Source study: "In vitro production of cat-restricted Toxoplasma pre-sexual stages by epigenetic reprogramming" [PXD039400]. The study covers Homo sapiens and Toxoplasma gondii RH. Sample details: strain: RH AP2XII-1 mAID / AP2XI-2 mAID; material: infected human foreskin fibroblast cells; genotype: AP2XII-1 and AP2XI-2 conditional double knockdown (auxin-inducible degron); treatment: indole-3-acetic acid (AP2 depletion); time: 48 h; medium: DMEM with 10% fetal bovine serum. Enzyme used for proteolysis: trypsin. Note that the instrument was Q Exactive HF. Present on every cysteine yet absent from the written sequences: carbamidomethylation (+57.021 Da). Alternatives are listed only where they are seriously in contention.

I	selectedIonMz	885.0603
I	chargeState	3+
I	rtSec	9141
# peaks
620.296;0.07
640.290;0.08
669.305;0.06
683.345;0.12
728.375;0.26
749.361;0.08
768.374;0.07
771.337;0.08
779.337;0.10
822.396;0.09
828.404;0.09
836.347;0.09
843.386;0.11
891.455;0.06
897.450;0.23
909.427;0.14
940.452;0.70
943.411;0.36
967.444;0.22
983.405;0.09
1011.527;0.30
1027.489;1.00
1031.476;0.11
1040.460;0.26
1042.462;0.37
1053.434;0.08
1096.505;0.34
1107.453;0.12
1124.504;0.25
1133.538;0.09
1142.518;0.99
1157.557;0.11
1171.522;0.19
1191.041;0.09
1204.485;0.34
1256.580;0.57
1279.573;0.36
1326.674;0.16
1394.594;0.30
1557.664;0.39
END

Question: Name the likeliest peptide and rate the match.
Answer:
1. GSEDGKFDFLYDHDSPDNIYYR (99%)

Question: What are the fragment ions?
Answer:
- y10^2+, 640.290
- y5, 728.375
- y12^2+, 779.337
- b8, 836.347
- y6, 843.386
- y14^2+, 909.427
- y7, 940.452
- b9, 983.405
- y8, 1027.489
- y16^2+, 1040.460
- b10, 1096.505
- y9-H2O, 1124.504
- y9, 1142.518
- y10, 1279.573
- y11, 1394.594
- y12, 1557.664

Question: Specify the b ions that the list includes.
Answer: b8, b9 and b10.

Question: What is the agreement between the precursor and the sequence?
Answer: The calculated value is m/z 885.0541, and the resulting error is +7.0 ppm.

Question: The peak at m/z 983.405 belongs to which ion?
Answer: The annotation at m/z 983.405 is b9, which stands for the first 9 residues (GSEDGKFDF), charge 1+.